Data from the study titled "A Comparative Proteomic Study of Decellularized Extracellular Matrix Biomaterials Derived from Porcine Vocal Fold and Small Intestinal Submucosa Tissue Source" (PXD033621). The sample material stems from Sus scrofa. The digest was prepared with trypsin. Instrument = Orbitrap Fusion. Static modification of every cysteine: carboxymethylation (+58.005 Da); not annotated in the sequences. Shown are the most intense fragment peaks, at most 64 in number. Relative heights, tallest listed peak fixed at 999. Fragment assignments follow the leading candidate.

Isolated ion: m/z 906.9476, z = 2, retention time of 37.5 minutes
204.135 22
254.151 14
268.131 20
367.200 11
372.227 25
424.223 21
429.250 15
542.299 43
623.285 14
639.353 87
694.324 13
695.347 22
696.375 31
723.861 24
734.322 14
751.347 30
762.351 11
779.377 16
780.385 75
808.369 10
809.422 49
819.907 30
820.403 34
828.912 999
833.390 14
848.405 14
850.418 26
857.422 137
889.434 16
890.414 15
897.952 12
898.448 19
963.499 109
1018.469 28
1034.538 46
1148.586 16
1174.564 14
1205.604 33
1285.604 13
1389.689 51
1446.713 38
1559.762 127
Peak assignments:
204.135 → y2 +GK
372.227 → y4 +PA
429.250 → y5 +G
542.299 → y6 +P(ox)
639.353 → y7 +P
696.375 → y8 +G
809.422 → y9 +P(ox)
963.499 → y11 +GP
1034.538 → y12 +A
1148.586 → y13 +N
1205.604 → y14 +G
1389.689 → y16 +PS
695.347 → y16(2+)
1446.713 → y17 +G
723.861 → y17(2+)
1559.762 → y18 +P(ox)
780.385 → y18(2+)
828.912 → y19(2+) +P
857.422 → y20(2+) +G
254.151 → b3 +VGP
367.200 → b4 +P(ox)
424.223 → b5 +G
779.377 → b9
850.418 → b10 +A
1174.564 → b14
819.907 → y19-H2O(2+)
820.403 → y19-NH3(2+)
762.351 → b9-NH3
833.390 → b10-NH3
889.434 → b11-H2O
890.414 → b11-NH3
897.952 → precursor-H2O(2+)
898.448 → precursor-NH3(2+)
268.131 → int GPP(ox)
Best match: VGPP(ox)GPSGNAGPP(ox)GPP(ox)GPAGK
Assignment confidence: highly likely, 90%
Mods: oxidation on P4, oxidation on P13 and oxidation on P16
Theoretical neutral mass: 1811.8802 Da
Precursor mass error: +0.2 ppm
Cleavages seen: 16 of 20
Stretches of unproven order: P6-S7, G11-P12, P18-A19, G20-K21